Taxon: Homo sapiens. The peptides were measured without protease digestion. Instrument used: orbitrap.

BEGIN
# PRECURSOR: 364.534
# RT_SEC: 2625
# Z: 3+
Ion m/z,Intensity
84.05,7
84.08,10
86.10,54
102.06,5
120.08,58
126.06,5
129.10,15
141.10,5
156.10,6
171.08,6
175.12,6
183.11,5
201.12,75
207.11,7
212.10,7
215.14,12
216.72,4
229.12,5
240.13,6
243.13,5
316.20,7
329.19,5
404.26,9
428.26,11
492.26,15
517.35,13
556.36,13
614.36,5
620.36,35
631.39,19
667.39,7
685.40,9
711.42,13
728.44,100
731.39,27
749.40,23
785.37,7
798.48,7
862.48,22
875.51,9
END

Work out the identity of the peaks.
m/z 84.05: imm. E-H2O
m/z 84.08: imm. K-NH3
m/z 86.10: imm. L/I
m/z 102.06: a1
m/z 120.08: imm. F
m/z 175.12: y1
m/z 212.10: internal PN
m/z 316.20: y5^2+
m/z 404.26: y3
m/z 517.35: y4
m/z 614.36: y5-NH3
m/z 631.39: y5
m/z 711.42: y6-NH3
m/z 728.44: y6
m/z 875.51: y7

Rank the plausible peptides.
ESFPNLKTR
Conf.: very strong, 99%

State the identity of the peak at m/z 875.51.
Assignment for m/z 875.51: y7, i.e. the last 7 residues (FPNLKTR), charge 1+.

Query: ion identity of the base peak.
Assignment for m/z 728.44: y6, i.e. the last 6 residues (PNLKTR), charge 1+.